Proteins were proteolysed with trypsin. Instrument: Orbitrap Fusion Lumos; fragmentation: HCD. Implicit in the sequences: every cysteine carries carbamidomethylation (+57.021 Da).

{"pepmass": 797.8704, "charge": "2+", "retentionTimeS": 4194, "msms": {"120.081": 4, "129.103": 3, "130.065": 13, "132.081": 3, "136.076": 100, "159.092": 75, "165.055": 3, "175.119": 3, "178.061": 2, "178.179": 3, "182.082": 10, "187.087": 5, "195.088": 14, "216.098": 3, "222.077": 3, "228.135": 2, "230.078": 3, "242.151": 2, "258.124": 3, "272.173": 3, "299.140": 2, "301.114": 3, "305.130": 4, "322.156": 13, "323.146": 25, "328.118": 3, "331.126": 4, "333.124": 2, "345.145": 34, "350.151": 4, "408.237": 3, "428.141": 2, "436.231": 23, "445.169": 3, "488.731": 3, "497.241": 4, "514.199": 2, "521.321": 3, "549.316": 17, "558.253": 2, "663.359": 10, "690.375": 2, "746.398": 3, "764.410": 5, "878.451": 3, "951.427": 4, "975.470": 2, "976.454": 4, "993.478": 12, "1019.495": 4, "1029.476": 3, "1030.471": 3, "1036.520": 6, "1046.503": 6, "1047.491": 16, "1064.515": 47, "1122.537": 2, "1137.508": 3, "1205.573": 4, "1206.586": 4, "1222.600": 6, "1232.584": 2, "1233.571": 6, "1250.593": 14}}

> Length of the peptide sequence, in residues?
It contains 13 residues.

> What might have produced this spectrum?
{"GHQILNTNDAWYY": "99%"}

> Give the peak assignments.
136.08 [imm Y]; 159.09 [imm W]; 182.08 [y1+]; 195.09 [b2+]; 216.10 [int NT]; 228.14 [int LN]; 230.08 [int ND]; 242.15 [int QI]; 258.12 [int AW]; 301.11 [int NDA]; 322.16 [int WY-CO]; 323.15 [b3+]; 331.13 [int TND]; 345.15 [y2+]; 350.15 [int WY]; 408.24 [a4+]; 436.23 [b4+]; 445.17 [int NTND]; 488.73 [b9-NH3++]; 497.24 [b9++]; 521.32 [a5+]; 549.32 [b5+]; 663.36 [b6+]; 746.40 [b7-H2O+]; 764.41 [b7+]; 878.45 [b8+]; 975.47 [b9-H2O+]; 976.45 [b9-NH3+]; 993.48 [b9+]; 1036.52 [a10+]; 1046.50 [b10-H2O+]; 1047.49 [b10-NH3+]; 1064.52 [b10+]; 1222.60 [a11+]; 1232.58 [b11-H2O+]; 1233.57 [b11-NH3+]; 1250.59 [b11+]

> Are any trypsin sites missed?
None.

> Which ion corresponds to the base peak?
m/z 136.076 is identified as imm Y, representing the immonium ion of tyrosine.

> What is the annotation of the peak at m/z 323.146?
m/z 323.146 = b3+; the first 3 residues (GHQ), charge 1+.

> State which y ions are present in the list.
y1 and y2.